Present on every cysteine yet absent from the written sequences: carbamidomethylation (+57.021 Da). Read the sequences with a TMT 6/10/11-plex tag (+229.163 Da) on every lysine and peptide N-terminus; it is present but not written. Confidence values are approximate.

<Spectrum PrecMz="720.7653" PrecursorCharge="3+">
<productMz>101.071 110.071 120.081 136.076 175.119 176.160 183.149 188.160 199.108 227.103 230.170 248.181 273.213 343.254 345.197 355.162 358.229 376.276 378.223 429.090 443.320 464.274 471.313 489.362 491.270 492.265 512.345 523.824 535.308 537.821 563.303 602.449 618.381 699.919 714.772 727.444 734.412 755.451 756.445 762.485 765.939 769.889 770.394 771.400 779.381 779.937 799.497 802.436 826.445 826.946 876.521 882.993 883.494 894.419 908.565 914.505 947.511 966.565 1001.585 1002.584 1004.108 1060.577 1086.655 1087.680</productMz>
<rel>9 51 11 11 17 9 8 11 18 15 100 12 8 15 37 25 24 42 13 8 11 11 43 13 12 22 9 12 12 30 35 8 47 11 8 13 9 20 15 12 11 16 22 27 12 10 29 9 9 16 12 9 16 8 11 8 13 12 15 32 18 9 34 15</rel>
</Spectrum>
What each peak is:
ion	m/z
y1	376.276
y2	489.362
y3	602.449
y4	762.485
y5	876.521
y7	1086.655
y10^2	799.497
y12^2	908.565
b1	345.197
b2	492.265
b3	563.303
b6^2	537.821
b9^2	699.919
b10^2	779.937
a2	464.274
a3	535.308
precursor-H2O^3	714.772
internal PGK	512.345
F immonium	120.081
tag ion	230.170
Hits:
1. DFAPGKPLNCIIK: confident
Mods: only the fixed ones
Molecular formula: C91[13C]12H169N20[15N]3O24S
Calculated monoisotopic mass: 2159.2745 Da
Intensity explained: 39%
Bond coverage: 9 of 12
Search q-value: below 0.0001
From protein: Aconitate hydratase, mitochondrial (Aco2, Q9ER34)
Position in protein: 731-743
Organism: Rattus norvegicus
Observed mass: 2159.274 Da
Stretches of unproven order: P4-K6, P7-L8

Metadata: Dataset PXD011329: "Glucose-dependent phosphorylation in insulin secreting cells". Organism: Rattus norvegicus. Proteins were proteolysed with trypsin. The instrument in this experiment was LTQ Orbitrap Elite.